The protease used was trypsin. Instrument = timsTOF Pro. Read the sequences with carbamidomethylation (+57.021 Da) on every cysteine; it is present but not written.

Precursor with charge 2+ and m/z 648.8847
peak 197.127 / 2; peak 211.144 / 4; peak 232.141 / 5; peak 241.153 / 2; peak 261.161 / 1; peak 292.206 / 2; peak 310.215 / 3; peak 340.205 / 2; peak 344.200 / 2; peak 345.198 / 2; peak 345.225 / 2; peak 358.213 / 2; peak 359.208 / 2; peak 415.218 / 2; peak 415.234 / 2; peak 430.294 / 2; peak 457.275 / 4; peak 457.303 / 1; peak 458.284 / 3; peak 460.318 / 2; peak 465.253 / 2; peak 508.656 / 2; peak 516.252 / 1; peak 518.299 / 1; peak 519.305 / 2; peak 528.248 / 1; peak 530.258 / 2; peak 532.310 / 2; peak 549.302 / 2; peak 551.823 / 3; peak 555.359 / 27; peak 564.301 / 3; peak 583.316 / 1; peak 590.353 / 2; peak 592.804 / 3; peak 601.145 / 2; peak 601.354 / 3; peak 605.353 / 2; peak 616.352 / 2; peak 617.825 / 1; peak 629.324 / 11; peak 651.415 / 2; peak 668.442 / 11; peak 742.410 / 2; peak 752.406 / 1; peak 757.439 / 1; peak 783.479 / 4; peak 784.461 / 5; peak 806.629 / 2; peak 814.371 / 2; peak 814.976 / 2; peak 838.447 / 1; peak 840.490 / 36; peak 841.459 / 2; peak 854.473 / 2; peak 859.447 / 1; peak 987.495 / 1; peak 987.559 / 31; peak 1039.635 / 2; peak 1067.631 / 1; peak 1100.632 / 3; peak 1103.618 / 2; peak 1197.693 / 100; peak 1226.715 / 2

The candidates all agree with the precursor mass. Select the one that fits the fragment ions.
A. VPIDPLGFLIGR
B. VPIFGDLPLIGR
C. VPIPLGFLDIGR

Select B (VPIFGDLPLIGR). Matched b and y ions by option: 7 for A, 14 for B and 7 for C.

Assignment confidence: 0.99
Ions assigned:
| m/z | ion |
|---|---|
| 1197.693 | y(11) |
| 840.490 | y(8) |
| 987.559 | y(9) |
| 555.359 | y(5) |
| 668.442 | y(6) |
| 629.324 | b(6) |
| 232.141 | y(2) |
| 211.144 | int. PI |
| 457.275 | b(4) |
| 783.479 | y(7) |
| 1100.632 | y(10) |
| 310.215 | b(3) |
| 292.206 | b(3)-18 |
| 197.127 | b(2) |
| 358.213 | int. PIF |
| 345.225 | y(3) |
| 530.258 | int. PIFGD |
| 590.353 | y(11)-18^2+ |
| 415.234 | int. PIFG |
| 742.410 | b(7) |
| 651.415 | y(6)-17 |